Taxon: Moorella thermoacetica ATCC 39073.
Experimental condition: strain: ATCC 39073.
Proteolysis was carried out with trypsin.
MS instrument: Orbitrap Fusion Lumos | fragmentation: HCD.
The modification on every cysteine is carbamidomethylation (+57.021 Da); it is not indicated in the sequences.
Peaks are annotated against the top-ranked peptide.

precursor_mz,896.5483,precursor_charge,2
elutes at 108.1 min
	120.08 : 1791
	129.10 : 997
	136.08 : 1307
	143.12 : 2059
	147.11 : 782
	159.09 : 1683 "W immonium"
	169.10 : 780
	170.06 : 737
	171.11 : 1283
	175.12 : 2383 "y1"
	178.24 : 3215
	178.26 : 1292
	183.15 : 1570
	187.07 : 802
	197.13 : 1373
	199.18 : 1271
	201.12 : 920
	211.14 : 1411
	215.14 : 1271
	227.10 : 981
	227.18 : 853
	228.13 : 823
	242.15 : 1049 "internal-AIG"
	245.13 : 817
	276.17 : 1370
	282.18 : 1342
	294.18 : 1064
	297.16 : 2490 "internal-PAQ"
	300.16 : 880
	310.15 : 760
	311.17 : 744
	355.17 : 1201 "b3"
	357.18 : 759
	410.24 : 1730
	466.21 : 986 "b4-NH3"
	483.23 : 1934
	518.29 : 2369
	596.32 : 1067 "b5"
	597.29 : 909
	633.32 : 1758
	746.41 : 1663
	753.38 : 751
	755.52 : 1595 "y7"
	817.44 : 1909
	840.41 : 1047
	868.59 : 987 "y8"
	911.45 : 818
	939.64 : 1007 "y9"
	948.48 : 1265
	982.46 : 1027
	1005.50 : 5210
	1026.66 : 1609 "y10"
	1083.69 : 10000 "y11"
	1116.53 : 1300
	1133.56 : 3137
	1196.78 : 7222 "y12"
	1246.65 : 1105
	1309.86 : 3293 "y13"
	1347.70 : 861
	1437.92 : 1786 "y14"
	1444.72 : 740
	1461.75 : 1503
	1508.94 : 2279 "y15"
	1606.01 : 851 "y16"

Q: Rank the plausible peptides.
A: WPAQLIGSAIGLILLAR (very strong, 99%)
Likely also present: AVEDAGADALSLINTLQGMAIDLETR [z=3] - b2 171.11, y2 276.17, b3 300.16, y4 518.29, y5 633.32, y6 746.41, y7 817.44, y8 948.48, y9 1005.50, y10 1133.56, y11 1246.65, y12 1347.70